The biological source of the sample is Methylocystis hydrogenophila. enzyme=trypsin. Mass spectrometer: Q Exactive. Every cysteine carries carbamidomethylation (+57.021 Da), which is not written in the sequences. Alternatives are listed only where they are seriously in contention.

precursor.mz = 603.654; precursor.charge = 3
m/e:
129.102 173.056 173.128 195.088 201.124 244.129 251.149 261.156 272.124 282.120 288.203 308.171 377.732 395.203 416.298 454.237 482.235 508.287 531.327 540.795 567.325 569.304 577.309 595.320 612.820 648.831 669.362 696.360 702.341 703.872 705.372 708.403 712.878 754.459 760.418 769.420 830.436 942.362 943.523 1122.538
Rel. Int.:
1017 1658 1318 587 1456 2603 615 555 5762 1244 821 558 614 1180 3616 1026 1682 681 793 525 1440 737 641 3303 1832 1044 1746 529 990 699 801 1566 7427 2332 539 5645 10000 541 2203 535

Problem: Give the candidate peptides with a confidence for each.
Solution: DGVISLSGHLPSDDLRK
Conf.: 99%

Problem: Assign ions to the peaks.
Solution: 129.102 (y1-H2O) | 173.056 (b2) | 173.128 (IS-CO internal) | 195.088 (GH internal) | 201.124 (IS internal) | 244.129 (a3) | 251.149 (HL internal) | 272.124 (b3) | 282.120 (SGH internal) | 308.171 (GHL internal) | 395.203 (LSGH internal) | 416.298 (y3) | 531.327 (y4) | 540.795 (y9++) | 569.304 (y10++) | 612.820 (y11++) | 669.362 (y12++) | 703.872 (y13-H2O++) | 712.878 (y13++) | 760.418 (y14-H2O++) | 769.420 (y14++) | 830.436 (y7) | 943.523 (y8)

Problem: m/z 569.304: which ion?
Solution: The ion y10++ gives the peak at m/z 569.304; it corresponds to the last 10 residues (GHLPSDDLRK), charge 2+.

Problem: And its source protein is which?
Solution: BON domain-containing protein (EHO51_09180, A0A3G8M9G8, Methylocystis rosea), residues 233 to 249.

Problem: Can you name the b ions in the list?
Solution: b2 and b3.

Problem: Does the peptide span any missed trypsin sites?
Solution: 1, after R16.